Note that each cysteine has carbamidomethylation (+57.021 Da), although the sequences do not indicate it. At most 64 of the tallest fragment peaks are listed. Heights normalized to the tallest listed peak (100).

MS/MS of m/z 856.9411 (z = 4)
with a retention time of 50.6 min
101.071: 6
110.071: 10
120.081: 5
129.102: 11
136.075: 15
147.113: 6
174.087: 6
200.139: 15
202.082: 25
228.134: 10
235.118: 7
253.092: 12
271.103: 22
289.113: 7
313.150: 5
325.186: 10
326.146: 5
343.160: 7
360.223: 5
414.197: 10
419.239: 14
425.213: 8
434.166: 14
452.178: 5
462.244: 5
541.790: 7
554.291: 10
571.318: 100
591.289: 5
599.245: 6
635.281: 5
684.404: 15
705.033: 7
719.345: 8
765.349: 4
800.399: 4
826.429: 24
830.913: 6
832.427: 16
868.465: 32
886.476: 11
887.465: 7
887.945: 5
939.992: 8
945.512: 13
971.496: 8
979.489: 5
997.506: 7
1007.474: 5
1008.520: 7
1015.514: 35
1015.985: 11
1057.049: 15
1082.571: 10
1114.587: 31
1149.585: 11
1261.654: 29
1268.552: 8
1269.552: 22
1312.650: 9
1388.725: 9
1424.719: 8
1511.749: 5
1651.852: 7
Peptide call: NLDAVHDITVAYPHNIPQSEKHLLQGDFPR 0.99
PTMs: none
Molecular formula: C153H234N44O46
Intensity explained: 36%
Backbone bonds with an ion: 18 of 29
Precursor neutral mass: 3423.735 Da
Order not fixed by the main ion series: N1-L2, H6-D7, I8-T9, V10-A11, P17-K21, G26-D27, F28-R30
Peaks accounted for: 419.24 y3+ | 591.29 y5+ | 719.35 y6+ | 832.43 y7+ | 945.51 y8+ | 1082.57 y9+ | 541.79 y9++ | 1651.85 y14+ | 826.43 y14++ | 939.99 y16++ | 1008.52 y17++ | 1057.05 y18++ | 705.03 y18+++ | 971.50 y25+++ | 228.13 b2+ | 343.16 b3+ | 414.20 b4+ | 765.35 b7+ | 979.49 b9+ | 1149.59 b11+ | 1312.65 b12+ | 830.91 b15++ | 200.14 a2+ | 313.15 PQS internal | 325.19 NIP internal | 462.24 PHNI internal | 101.07 Q immonium | 110.07 H immonium | 120.08 F immonium | 136.08 Y immonium

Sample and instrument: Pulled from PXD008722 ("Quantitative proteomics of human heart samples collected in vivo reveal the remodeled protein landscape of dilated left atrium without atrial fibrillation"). The specimen is from Homo sapiens. Proteins were cut into peptides with trypsin. Precursors were fragmented using HCD; instrument: Q Exactive.